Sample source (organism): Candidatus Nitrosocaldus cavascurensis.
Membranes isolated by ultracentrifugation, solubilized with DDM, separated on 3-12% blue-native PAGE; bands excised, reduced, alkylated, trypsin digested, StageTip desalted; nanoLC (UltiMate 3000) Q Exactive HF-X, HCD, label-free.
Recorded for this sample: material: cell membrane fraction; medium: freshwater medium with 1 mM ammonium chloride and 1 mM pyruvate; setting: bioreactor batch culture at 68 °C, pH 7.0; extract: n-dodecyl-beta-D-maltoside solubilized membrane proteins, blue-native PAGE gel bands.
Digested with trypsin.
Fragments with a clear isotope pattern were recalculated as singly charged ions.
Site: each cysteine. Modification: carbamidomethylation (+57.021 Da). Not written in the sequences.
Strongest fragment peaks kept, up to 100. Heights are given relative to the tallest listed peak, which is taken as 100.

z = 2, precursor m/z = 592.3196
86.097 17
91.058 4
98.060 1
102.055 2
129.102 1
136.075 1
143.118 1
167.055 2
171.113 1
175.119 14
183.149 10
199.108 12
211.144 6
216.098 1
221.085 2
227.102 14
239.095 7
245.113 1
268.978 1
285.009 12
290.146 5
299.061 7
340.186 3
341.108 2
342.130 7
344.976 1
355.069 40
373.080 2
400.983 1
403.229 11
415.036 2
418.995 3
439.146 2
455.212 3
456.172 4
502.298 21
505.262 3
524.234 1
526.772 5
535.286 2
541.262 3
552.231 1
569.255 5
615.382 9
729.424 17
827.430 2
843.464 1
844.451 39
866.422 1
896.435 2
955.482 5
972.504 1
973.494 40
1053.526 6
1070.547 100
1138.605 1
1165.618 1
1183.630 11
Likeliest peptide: LINIPDDDLR (0.90)
Modified residues: none
Theoretical neutral mass: 1182.6245 Da
Precursor mass error: +0.2 ppm
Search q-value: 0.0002
Order not shown by the fragments: I2-D7
Annotated peaks:
  86.097 immonium L/I
  175.119 y1
  403.229 y3
  526.772 y9-H2O++
  896.435 b8
  1053.526 y9-NH3
  1070.547 y9
  1183.630 p